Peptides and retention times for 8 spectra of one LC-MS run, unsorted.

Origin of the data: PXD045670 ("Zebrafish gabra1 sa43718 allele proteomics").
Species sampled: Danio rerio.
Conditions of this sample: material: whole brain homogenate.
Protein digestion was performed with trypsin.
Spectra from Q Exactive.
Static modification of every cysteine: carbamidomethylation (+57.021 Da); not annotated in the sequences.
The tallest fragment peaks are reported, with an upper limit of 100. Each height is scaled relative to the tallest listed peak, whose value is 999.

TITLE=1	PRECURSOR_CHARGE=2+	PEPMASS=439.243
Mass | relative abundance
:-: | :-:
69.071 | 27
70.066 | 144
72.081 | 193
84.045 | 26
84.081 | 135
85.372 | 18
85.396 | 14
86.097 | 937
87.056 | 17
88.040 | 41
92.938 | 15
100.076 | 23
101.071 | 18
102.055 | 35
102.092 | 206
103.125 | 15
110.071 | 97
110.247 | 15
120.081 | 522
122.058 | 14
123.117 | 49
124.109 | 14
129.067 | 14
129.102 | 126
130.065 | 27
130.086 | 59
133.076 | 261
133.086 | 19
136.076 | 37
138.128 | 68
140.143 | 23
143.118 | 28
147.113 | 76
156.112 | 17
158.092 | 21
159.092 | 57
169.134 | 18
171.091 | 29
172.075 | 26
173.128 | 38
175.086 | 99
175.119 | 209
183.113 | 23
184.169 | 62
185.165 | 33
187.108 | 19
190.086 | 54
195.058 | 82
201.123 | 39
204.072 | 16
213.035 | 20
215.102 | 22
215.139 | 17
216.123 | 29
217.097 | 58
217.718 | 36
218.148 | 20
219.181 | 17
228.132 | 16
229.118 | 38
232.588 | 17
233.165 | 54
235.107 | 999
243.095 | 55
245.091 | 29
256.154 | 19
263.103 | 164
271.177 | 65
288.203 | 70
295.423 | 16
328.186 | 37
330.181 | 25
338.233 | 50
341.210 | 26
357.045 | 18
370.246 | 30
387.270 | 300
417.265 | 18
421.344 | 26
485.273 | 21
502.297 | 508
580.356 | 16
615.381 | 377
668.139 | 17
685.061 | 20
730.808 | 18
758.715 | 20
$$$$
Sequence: DFIDVLR 99%
Explained peaks: immonium V 72.081; immonium L/I 86.097; a1 88.040; immonium F 120.081; y1-NH3 158.092; y1 175.119; int DV-CO 187.108; int ID-CO 201.123; int DV 215.102; int ID 229.118; a2 235.107; b2-H2O 245.091; b2 263.103; y2-NH3 271.177; y2 288.203; int IDV 328.186; y3-NH3 370.246; y3 387.270; y4-NH3 485.273; y4 502.297; y5 615.381
Eluted at 167.6 min

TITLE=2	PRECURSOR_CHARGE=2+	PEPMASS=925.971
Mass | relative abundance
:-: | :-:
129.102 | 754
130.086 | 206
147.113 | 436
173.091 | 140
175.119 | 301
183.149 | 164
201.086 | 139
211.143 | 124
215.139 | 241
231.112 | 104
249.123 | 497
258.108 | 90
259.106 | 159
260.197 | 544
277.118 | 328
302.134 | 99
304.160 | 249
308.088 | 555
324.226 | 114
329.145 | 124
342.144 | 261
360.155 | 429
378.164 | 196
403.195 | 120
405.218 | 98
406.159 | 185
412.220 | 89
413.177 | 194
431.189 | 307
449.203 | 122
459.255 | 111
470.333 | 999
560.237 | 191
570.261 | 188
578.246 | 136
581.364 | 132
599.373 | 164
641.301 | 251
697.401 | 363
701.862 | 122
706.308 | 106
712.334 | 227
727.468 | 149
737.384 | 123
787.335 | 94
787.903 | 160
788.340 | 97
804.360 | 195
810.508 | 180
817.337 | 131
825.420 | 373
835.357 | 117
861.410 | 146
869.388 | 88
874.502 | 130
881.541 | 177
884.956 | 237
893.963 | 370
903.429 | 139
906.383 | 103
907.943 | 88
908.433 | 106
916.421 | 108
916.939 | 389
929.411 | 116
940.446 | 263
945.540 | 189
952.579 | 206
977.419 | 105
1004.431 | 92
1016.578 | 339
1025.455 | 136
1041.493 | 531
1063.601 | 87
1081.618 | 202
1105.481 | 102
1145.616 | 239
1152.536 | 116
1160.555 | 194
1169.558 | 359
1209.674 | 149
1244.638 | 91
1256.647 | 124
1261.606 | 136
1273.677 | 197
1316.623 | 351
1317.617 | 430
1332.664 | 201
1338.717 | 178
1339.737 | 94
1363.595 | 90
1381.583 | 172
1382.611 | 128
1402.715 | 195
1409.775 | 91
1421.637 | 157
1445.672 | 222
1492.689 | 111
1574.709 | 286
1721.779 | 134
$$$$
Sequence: EFTAEQEAAM[+15.9949]KEPIIK 90%
Explained peaks: y1-H2O 129.102; y1-NH3 130.086; y1 147.113; a2 249.123; b2-H2O 259.106; y2 260.197; b2 277.118; int TAE 302.134; int PII 324.226; int AEQ 329.145; b3-H2O 360.155; b3 378.164; b4-H2O 431.189; b4 449.203; y4 470.333; b5-H2O 560.237; b5 578.246; y5-H2O 581.364; y5 599.373; y12++ 701.862; b6 706.308; y6 727.468; y13++ 737.384; y14++ 787.903; y7-CH4SO 810.508; b7-H2O 817.337; b7 835.357; y7 874.502; y8-CH4SO 881.541; precursor-CH4SO++ 893.963; b8 906.383; y8 945.540; y9-CH4SO 952.579; b9 977.419; y9 1016.578; y10-CH4SO 1081.618; y10 1145.616; y11-CH4SO 1209.674; y11-NH3 1256.647; y11 1273.677; y12-CH4SO 1338.717; b12-H2O 1363.595; b12 1381.583; y12 1402.715; b14-NH3 1574.709
Likely co-fragmented peptide: KFEEFQTDLAAHEER, 2+, precursor 925.44. Ions: y1 175.119; y2 304.160; y4 570.261; y5 641.301; y6 712.334; y7 825.420; y8 940.446; b8 1025.455; y9 1041.493; y10 1169.558; y11 1316.623; y14 1721.779
Eluted at 127.2 min

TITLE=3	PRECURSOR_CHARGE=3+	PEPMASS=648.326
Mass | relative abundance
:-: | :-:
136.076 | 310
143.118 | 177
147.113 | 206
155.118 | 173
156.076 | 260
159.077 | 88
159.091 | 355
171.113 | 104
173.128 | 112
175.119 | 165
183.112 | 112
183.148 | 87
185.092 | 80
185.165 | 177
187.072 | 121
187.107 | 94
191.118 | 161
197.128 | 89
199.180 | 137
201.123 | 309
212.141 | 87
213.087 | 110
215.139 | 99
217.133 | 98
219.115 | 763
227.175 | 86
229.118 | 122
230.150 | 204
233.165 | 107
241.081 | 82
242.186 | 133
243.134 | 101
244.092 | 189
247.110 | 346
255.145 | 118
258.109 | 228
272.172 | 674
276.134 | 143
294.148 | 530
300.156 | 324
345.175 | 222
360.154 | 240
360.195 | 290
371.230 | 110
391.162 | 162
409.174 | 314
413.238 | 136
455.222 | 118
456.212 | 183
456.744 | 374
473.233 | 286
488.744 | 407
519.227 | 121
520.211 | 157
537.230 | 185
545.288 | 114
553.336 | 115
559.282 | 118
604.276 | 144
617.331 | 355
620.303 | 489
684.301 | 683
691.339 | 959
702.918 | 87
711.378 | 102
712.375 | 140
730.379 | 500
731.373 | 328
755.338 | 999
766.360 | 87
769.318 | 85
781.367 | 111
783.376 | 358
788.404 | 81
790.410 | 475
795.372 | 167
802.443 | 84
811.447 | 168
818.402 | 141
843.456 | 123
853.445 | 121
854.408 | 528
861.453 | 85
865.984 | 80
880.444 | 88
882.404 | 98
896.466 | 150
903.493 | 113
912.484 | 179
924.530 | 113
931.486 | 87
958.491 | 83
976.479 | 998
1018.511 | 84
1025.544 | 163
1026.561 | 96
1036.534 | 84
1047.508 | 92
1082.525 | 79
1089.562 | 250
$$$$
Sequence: M[+15.9949]VLKEPFDIVAFQDM[+15.9949]K 99%
Explained peaks: y1 147.113; b2-CH4SO 183.112; a2 219.115; y2-CH4SO 230.150; b2 247.110; y2 294.148; y3-CH4SO 345.175; int PFD 360.154; b3 360.195; int LKE 371.230; y3-H2O 391.162; y3 409.174; y4-CH4SO 473.233; b8++ 488.744; y4-H2O 519.227; y4-NH3 520.211; y4 537.230; b9++ 545.288; b5-CH4SO 553.336; b5 617.331; y5-CH4SO 620.303; y5 684.301; y6-CH4SO 691.339; y6 755.338; y7-CH4SO 790.410; y7 854.408; b7 861.453; y8-CH4SO 903.493; b8-CH4SO 912.484; b8 976.479; y9 1082.525; b9 1089.562
Eluted at 165.5 min

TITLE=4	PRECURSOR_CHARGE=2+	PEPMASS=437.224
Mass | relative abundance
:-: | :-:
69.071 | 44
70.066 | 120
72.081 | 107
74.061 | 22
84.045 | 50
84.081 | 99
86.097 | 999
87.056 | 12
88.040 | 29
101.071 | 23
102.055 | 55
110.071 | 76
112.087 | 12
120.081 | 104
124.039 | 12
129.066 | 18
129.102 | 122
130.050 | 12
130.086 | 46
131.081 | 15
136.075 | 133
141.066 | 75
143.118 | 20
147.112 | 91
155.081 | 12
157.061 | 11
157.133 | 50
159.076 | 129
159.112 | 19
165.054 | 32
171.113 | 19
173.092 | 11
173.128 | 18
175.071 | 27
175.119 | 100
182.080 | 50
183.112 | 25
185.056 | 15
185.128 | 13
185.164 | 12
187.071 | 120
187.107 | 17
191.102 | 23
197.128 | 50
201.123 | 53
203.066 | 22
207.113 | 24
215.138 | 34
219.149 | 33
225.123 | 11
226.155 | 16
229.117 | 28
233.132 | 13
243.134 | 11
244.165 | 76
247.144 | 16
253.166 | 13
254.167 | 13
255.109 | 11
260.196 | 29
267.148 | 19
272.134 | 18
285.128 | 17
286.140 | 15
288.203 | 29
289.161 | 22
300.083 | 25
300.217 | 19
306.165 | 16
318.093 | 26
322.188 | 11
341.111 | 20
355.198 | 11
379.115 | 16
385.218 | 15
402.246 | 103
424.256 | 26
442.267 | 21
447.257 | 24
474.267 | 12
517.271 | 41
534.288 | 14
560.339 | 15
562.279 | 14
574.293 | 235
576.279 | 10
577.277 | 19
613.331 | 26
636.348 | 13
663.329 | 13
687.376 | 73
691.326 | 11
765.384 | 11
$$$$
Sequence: GEIGDINR 99%
Explained peaks: immonium E-H2O 84.045; immonium L/I 86.097; immonium N 87.056; immonium D 88.040; immonium E 102.055; immonium R-NH3 112.087; int IG-CO 143.118; a2 159.076; int IG 171.113; y1 175.119; b2 187.071; int DI-CO 201.123; int EI-CO 215.138; int EI-H2O 225.123; int DI 229.117; int EI 243.134; y2-NH3 272.134; int IGD 286.140; y2 289.161; y3-NH3 385.218; y3 402.246; y4 517.271; y5 574.293; y6 687.376
Eluted at 94.2 min

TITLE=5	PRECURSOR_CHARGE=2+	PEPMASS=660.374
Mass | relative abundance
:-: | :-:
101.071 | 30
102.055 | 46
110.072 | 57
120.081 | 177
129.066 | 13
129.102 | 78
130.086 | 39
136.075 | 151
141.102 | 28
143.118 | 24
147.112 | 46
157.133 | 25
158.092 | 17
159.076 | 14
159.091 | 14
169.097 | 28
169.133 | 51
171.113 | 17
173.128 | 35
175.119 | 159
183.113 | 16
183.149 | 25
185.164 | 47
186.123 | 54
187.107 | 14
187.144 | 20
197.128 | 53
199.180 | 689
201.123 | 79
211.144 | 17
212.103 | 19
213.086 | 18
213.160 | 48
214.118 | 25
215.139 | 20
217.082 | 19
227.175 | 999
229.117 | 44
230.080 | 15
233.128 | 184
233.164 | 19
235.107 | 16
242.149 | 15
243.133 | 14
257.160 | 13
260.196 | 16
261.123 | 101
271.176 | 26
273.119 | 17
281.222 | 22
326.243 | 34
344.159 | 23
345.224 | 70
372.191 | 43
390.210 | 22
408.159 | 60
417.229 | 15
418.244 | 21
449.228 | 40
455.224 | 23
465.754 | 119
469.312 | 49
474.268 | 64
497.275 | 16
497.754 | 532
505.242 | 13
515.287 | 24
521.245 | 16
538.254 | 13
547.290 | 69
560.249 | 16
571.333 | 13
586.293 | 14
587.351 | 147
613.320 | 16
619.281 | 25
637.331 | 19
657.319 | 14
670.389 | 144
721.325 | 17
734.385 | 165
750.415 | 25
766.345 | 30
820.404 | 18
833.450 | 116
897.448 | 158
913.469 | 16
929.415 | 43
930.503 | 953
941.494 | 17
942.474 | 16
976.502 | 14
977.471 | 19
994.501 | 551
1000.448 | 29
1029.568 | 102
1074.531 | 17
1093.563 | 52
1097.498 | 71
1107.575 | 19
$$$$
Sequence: LLVPYM[+15.9949]LEAVR 99%
Explained peaks: immonium E 102.055; immonium Y 136.075; int AV-CO 143.118; y1-NH3 158.092; int VP-CO 169.133; int AV 171.113; y1 175.119; int LV-CO 185.164; int VP 197.128; a2 199.180; int LV 213.160; int LE-CO 215.139; b2 227.175; int PY-CO 233.128; int LE 243.133; y2-NH3 257.160; int PY 261.123; b3 326.243; y3 345.224; int PYM[+15.9949] 408.159; y7-CH4SO++ 417.229; y7++ 449.228; y8-CH4SO++ 465.754; y4 474.268; y8++ 497.754; y9-CH4SO++ 515.287; int PYM[+15.9949]L 521.245; y9++ 547.290; y5 587.351; y6-CH4SO 670.389; int PYM[+15.9949]LEA 721.325; y6 734.385; y7-CH4SO 833.450; y7 897.448; y8-CH4SO 930.503; y8-NH3 977.471; y8 994.501; y9-CH4SO 1029.568; y9 1093.563
Likely co-fragmented peptide: TVSNAVITVPAYFNDSQR, 3+, precursor 661.34. Ions: b2 201.123; y3 390.210; y5 619.281; y6 766.345; y7 929.415; y8 1000.448; y9 1097.498
Eluted at 163.8 min

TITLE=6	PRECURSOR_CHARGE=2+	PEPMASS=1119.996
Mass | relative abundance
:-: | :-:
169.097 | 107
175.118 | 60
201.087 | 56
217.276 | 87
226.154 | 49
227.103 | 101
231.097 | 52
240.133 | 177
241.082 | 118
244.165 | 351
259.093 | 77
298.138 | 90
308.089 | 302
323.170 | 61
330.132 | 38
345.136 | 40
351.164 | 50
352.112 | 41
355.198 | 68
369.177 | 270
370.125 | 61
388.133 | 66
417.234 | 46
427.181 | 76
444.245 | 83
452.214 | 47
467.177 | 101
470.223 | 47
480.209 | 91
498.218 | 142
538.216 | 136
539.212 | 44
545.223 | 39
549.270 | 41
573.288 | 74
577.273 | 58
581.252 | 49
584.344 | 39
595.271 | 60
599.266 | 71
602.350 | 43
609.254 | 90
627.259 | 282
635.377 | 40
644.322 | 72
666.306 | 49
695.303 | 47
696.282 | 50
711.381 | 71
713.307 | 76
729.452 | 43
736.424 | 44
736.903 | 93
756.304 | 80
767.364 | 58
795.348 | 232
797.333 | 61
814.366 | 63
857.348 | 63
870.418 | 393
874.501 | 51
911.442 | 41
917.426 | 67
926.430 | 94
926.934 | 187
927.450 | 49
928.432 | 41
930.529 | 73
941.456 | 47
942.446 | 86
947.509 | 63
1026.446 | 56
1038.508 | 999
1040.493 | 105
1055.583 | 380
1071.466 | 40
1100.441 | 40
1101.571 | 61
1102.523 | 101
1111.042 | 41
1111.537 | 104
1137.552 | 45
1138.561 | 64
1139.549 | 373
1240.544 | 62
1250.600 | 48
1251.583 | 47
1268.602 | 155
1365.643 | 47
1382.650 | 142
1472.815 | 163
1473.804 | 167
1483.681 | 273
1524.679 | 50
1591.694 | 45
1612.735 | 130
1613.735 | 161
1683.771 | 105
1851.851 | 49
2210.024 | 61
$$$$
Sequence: EEEPAAETNETPAPEAEAEPK 99%
Explained peaks: int PA 169.097; int AE 201.087; y2-H2O 226.154; int EP 227.103; a2 231.097; int PAA 240.133; b2-H2O 241.082; y2 244.165; b2 259.093; int EPA 298.138; int EAE 330.132; y3-H2O 355.198; int EPAA 369.177; b3-H2O 370.125; b3 388.133; int EEPA 427.181; y4 444.245; b4-H2O 467.177; int PAAET 470.223; int PEAEA 498.218; b5-H2O 538.216; y5 573.288; int PAPEAE 595.271; a6 599.266; b6-H2O 609.254; b6 627.259; y6 644.322; b7 756.304; b8 857.348; y8 870.418; y18-H2O++ 917.426; y18++ 926.430; y18++ isotope 926.934; y9 941.456; y10 1038.508; b10 1100.441; y11 1139.549; y12-H2O 1250.600; y12-NH3 1251.583; y12 1268.602; y13 1382.650; y14 1483.681; y15 1612.735; y15 isotope 1613.735; y16 1683.771; y18 1851.851
Eluted at 117.5 min

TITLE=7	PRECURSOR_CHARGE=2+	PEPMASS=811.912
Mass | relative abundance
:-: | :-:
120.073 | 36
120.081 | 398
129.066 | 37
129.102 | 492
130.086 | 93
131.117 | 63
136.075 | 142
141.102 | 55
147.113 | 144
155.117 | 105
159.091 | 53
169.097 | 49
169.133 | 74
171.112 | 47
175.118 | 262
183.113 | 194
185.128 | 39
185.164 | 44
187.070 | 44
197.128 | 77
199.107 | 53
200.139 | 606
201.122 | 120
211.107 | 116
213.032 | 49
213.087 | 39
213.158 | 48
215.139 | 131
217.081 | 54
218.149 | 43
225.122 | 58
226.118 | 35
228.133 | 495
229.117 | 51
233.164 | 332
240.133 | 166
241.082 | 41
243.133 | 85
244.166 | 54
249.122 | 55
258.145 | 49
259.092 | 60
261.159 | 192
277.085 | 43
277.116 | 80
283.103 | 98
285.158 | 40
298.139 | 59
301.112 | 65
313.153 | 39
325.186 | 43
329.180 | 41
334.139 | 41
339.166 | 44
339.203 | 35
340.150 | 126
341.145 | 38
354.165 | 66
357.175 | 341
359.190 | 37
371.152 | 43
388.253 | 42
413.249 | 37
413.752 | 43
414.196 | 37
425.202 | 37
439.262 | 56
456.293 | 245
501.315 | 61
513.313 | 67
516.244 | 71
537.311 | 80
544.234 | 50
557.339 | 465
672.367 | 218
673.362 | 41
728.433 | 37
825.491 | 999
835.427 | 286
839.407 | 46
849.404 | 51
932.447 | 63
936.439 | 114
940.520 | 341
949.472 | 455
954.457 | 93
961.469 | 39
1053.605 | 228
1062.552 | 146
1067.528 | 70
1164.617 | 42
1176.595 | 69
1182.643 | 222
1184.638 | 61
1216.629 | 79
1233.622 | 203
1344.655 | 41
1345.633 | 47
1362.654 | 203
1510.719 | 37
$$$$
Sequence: IFEGNLNYDTPALR 99%
Explained peaks: immonium F 120.081; immonium Y 136.075; y1 175.118; a2 233.164; b2 261.159; int EGN-H2O 283.103; int EGN 301.112; int FEG 334.139; int EGNL 414.196; y4-NH3 439.262; y4 456.293; b5-NH3 544.234; y5 557.339; y6 672.367; y7 835.427; y8-NH3 932.447; y8 949.472; y9 1062.552; y10 1176.595; y11 1233.622; y12-H2O 1344.655; y12-NH3 1345.633; y12 1362.654
Eluted at 156.6 min

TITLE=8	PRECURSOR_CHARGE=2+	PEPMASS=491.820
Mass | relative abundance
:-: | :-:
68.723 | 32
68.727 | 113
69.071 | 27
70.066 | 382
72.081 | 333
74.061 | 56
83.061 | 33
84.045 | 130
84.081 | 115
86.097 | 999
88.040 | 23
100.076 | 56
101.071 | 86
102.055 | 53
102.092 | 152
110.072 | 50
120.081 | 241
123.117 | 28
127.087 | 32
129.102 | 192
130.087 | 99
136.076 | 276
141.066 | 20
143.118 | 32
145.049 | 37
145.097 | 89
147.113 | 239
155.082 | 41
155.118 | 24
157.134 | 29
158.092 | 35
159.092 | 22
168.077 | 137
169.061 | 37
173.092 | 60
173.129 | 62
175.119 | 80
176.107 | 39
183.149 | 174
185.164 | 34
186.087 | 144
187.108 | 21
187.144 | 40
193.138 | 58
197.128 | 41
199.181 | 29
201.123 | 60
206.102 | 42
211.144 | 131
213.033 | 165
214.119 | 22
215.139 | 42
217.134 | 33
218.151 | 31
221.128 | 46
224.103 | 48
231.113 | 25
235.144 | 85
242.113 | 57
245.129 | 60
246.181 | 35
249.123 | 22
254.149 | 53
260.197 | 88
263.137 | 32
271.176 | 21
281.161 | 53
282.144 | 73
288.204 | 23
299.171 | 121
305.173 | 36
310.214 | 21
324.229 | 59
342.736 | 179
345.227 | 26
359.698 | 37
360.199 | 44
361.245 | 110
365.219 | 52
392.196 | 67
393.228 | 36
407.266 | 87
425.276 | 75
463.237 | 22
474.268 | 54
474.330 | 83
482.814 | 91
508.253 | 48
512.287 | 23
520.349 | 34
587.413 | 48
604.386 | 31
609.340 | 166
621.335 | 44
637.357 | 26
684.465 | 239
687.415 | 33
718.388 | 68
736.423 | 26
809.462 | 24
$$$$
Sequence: QGIPIITIK 99%
Explained peaks: immonium P 70.066; immonium T 74.061; immonium Q-NH3 84.045; immonium K-NH3 84.081; immonium L/I 86.097; a1 101.071; y1-H2O 129.102; y1-NH3 130.087; y1 147.113; a2 158.092; b2-H2O 168.077; b2-NH3 169.061; b2 186.087; y2 260.197; a3 271.176; b3-H2O 281.161; b3-NH3 282.144; b3 299.171; int IPI 324.229; y6++ 342.736; y3 361.245; int PIIT 425.276; y4 474.330; precursor-H2O++ 482.814; y5 587.413; b6-H2O 604.386; y6 684.465
Likely co-fragmented peptide: ATSIPFFAK, 2+, precursor 491.27. Ions: b2 173.092; y2 218.151; y3 365.219; y4 512.287; y5 609.340; y7 809.462
Eluted at 152.6 min